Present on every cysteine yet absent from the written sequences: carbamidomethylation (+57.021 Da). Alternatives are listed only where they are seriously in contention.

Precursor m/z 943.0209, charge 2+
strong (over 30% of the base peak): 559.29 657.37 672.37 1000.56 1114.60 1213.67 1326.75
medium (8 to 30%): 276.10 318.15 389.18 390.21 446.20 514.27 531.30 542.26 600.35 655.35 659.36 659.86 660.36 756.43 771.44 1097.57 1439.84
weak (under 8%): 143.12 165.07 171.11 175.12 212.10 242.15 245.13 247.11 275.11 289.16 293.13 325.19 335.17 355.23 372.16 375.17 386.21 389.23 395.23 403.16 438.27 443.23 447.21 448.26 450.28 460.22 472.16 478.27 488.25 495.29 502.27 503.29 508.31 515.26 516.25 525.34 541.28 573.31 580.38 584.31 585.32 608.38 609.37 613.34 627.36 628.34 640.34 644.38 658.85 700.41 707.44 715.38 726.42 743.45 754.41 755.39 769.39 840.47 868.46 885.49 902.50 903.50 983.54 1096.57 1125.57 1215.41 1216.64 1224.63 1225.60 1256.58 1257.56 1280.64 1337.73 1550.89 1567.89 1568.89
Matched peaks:
y1: 175.12
y2: 289.16
y3: 390.21
y4: 503.29
y5: 600.35
y6: 657.37
y7: 756.43
y8: 903.50
y9: 1000.56
y10: 1114.60
y11: 1213.67
y12: 1326.75
y13: 1439.84
y14: 1567.89
b2: 171.11
b3: 318.15
b4: 446.20
b5: 559.29
b6: 672.37
b7: 771.44
b8: 885.49
y6-NH3: 640.34
y10-NH3: 1097.57
b5-CH4SO: 495.29
b5-H2O: 541.28
b5-NH3: 542.26
b6-NH3: 655.35
b7-CH4SO: 707.44
b7-NH3: 754.41
b8-NH3: 868.46
a2: 143.12
a5: 531.30
a6: 644.38
a7: 743.45
int NP: 212.10
int QL: 242.15
int PF: 245.13
int VM(ox): 247.11
int M(ox)Q: 276.10
int QLL: 355.23
int VM(ox)Q: 375.17
int M(ox)QL: 389.18
int VM(ox)QL: 488.25
int M(ox)QLL: 502.27
y14 M+1: 1568.89
Proposed peptides:
1) AVM(ox)QLLVNPFVGPLTNR, 99%
Chemical formula: C85H141N23O23S | Theoretical neutral mass: 1884.0291 Da | Mass error: -1.0 ppm | Matched intensity: 82% | Bond coverage: 15 of 16 | Species: Homo sapiens | Precursor neutral mass: 1884.027 Da

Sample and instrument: Organism of origin: Homo sapiens. Protease for the digest: trypsin. Fragmentation technique: HCD.